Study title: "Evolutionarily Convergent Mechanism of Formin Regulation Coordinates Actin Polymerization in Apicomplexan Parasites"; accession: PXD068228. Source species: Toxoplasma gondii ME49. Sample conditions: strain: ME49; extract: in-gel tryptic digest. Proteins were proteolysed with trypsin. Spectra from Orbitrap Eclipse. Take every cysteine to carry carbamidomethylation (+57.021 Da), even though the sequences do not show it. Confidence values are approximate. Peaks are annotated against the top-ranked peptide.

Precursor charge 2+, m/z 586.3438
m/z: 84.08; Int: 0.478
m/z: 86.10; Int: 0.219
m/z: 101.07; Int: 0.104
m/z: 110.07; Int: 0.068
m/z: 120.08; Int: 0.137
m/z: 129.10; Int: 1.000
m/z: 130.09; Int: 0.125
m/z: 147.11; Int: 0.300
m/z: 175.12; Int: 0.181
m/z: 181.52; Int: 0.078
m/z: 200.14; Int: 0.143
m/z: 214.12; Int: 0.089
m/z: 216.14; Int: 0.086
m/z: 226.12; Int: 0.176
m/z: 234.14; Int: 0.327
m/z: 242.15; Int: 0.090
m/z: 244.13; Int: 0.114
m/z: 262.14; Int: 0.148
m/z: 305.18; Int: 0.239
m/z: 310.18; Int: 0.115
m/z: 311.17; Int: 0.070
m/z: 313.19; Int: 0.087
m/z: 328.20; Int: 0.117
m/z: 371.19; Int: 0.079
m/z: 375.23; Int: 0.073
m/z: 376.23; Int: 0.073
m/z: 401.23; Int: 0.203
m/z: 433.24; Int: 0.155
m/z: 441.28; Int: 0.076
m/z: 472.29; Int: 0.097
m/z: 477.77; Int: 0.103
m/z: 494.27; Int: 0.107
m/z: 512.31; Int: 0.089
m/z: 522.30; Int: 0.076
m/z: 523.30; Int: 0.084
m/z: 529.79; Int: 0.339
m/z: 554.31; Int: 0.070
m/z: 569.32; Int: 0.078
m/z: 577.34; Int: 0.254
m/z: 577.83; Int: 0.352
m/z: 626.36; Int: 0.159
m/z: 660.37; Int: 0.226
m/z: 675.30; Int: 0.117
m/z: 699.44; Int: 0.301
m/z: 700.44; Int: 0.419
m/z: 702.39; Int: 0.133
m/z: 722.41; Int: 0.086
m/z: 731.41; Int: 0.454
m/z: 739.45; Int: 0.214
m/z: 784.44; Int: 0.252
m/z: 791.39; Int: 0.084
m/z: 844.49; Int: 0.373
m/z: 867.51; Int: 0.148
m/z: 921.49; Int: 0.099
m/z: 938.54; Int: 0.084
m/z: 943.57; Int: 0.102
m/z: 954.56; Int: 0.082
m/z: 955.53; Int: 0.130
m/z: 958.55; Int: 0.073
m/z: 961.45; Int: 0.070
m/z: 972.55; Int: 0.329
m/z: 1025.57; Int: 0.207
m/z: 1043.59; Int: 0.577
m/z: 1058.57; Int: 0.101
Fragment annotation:
mz,ion
147.11,y1 +K
234.14,y2 +S
305.18,y3 +A
433.24,y4 +Q
660.37,y6 +NI
731.41,y7 +A
844.49,y8 +L
972.55,y9 +Q
1043.59,y10 +A
522.30,y10(2+)
200.14,b2 +KA
328.20,b3 +Q
441.28,b4 +L
512.31,b5 +A
626.36,b6 +N
739.45,b7 +I
867.51,b8 +Q
938.54,b9 +A
1025.57,b10 +S
129.10,y1-H2O
130.09,y1-NH3
216.14,y2-H2O
955.53,y9-NH3
477.77,y9-H2O(2+)
311.17,b3-NH3
722.41,b7-NH3
577.34,precursor-H2O(2+)
577.83,precursor-NH3(2+)
242.15,int QL
313.19,int AQL
84.08,immonium K-NH3
86.10,immonium L/I
101.07,immonium Q
Possible peptides:
- KAQLANIQASK (very strong)
Modified residues: none | Elemental formula: C50H90N16O16 | Calculated mass: 1170.6721 Da | Intensity explained: 64% | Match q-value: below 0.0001 | Neutral mass: 1170.673 Da